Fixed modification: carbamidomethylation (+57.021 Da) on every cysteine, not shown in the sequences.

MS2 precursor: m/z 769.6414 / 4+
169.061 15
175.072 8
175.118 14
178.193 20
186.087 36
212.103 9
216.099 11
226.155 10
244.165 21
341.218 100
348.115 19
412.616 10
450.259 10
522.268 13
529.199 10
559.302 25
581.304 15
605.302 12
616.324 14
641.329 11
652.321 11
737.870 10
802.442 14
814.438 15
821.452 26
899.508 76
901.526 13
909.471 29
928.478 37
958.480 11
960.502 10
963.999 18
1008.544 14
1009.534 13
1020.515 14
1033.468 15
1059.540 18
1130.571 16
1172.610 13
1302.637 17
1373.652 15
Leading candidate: GQLEKPPAPNQAMVVAAAGDACPPQHVPPK (very likely)
Theoretical neutral mass: 3074.5430 Da; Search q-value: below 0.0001; Species: Homo sapiens; Precursor neutral mass: 3074.536 Da; Order taken from the database: G1-Q2, L3-A8, P9-Q11, M13-A17, G19-D20, P23-V27, P29-K30
Annotation: 169.061 = b2-NH3+; 186.087 = b2+; 212.103 = internal PN; 226.155 = y2-H2O+; 244.165 = y2+; 341.218 = y3+; 450.259 = y8++; 559.302 = internal PPQHV; 605.302 = internal PPAPNQ; 616.324 = b12++; 821.452 = b8+; 899.508 = y8+; 958.480 = y19++; 1059.540 = y9+; 1130.571 = y10+; 1302.637 = y12+; 1373.652 = y13+

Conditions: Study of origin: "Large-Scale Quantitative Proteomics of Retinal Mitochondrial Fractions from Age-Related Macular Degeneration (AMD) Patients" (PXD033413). This one is from Homo sapiens. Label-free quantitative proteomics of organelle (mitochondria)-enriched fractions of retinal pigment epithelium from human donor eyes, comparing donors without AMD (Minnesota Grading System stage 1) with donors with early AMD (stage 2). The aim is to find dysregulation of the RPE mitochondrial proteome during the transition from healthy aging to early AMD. Cleavage enzyme: trypsin. Note that the instrument was Orbitrap Fusion Lumos.